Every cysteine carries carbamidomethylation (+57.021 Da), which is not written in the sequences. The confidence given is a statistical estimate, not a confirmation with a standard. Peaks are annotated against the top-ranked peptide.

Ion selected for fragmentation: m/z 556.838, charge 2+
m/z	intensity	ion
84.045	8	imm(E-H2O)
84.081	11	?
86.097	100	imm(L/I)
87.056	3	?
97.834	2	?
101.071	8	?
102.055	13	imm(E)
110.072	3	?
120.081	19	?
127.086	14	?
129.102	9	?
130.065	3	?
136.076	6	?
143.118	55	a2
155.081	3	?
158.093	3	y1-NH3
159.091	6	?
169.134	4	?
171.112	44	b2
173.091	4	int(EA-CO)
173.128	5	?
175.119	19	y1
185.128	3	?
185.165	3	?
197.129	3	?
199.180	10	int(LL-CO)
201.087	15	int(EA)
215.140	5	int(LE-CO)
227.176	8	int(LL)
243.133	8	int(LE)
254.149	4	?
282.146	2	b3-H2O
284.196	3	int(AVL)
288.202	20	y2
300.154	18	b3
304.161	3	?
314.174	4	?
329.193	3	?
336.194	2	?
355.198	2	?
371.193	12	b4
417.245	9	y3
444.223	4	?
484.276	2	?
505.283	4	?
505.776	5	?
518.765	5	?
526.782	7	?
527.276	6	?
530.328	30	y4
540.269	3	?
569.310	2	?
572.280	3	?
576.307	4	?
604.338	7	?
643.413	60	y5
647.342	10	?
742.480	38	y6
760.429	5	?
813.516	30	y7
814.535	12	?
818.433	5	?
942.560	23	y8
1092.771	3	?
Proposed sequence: GLEAVLLEIR (confidence 0.99)
PTMs: none | Share of listed intensity explained: 72% | Bond coverage: 8 of 9 | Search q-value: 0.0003 | Precursor neutral mass: 1111.661 Da

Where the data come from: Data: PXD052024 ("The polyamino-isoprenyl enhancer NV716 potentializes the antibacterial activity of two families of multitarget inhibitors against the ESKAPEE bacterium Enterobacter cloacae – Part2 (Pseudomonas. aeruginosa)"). This one is from Pseudomonas aeruginosa BWHPSA046. Sample conditions: strain: PAO1; material: total cell lysate; extract: streptavidin enrichment of desthiobiotin-clicked proteins. Digestion protease: trypsin. Data were collected on Q Exactive Plus. Note that fragments of known charge are reported as if singly charged.